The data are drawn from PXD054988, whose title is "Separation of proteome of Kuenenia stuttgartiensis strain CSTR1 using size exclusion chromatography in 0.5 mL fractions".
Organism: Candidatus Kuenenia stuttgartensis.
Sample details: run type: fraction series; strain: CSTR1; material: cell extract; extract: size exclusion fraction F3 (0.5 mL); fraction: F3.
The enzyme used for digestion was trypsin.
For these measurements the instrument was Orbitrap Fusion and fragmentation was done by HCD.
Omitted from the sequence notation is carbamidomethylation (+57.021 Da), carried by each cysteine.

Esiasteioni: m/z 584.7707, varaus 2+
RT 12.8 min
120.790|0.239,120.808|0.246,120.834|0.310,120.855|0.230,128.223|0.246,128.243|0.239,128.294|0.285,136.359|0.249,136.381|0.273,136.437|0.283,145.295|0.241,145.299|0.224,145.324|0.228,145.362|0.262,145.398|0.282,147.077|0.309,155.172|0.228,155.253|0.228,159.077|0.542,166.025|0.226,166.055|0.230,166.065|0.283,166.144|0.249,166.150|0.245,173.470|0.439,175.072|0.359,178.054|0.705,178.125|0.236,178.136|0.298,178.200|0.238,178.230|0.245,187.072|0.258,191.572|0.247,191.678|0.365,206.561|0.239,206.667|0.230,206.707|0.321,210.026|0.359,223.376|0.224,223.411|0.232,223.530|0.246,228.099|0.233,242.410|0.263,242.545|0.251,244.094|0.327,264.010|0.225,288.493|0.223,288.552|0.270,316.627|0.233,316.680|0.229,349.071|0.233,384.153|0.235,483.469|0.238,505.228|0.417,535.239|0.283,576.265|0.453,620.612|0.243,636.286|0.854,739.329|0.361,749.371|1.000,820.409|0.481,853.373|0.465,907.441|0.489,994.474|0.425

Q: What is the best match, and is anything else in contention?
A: SSSSALTDESGK
Est. probability: 0.99

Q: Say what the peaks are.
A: y5 (535.239), y6 (636.286), y7 (749.371), y8 (820.409), y9 (907.441), y10 (994.474), b2 (175.072), b3-18 (244.094), a2 (147.077), prec-17^2 (576.265)

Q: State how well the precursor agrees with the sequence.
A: Against the calculated m/z of 584.7700, the error is +1.1 ppm.